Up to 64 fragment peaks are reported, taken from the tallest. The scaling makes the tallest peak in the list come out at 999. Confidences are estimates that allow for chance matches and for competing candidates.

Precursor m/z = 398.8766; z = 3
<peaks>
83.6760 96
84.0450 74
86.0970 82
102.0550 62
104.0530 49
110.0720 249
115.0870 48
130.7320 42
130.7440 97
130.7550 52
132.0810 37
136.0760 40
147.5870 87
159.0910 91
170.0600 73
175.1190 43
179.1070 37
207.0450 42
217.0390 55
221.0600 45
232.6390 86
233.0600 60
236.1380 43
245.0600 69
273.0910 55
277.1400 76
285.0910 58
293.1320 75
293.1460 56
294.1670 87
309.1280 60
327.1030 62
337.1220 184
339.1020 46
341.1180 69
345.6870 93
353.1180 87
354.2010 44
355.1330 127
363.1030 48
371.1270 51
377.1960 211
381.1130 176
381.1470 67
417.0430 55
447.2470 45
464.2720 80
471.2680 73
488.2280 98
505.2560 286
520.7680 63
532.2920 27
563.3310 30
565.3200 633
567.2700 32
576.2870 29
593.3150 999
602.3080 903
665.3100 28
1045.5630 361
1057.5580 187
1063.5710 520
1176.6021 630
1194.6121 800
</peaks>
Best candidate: HRLGEPQARM [0.99]
Modified residues: none
Chemical formula: C49H83N19O14S
Theoretical neutral mass: 1193.6088 Da
Intensity explained: 61%
Bonds covered: 7 of 9
Precursor neutral mass: 1193.608 Da
Residues the ladder does not order: L3-G4, A8-R9
Peaks accounted for: 84.0450 (Imm-E-18); 86.0970 (Imm-L/I); 102.0550 (Imm-E); 104.0530 (Imm-M); 110.0720 (Imm-H); 147.5870 (b2^2); 232.6390 (b4^2); 277.1400 (b2-17); 293.1460 (y5-17^2); 294.1670 (b2); 345.6870 (b6^2); 377.1960 (y3); 447.2470 (b4-17); 464.2720 (b4); 488.2280 (y4-17); 505.2560 (y4); 520.7680 (y9-17^2); 565.3200 (a5); 576.2870 (b5-17); 593.3150 (b5); 602.3080 (y5); 1045.5630 (b9); 1057.5580 (y9); 1194.6121 (precursor)

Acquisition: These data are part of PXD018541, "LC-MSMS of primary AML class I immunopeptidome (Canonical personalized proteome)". The specimen is from Homo sapiens. Experimental condition: material: leukemic blasts; clinical group: acute myeloid leukemia; extract: MHC class I peptides. The peptides under study were measured in the absence of a protease digestion step. The spectra were recorded on Q Exactive HF.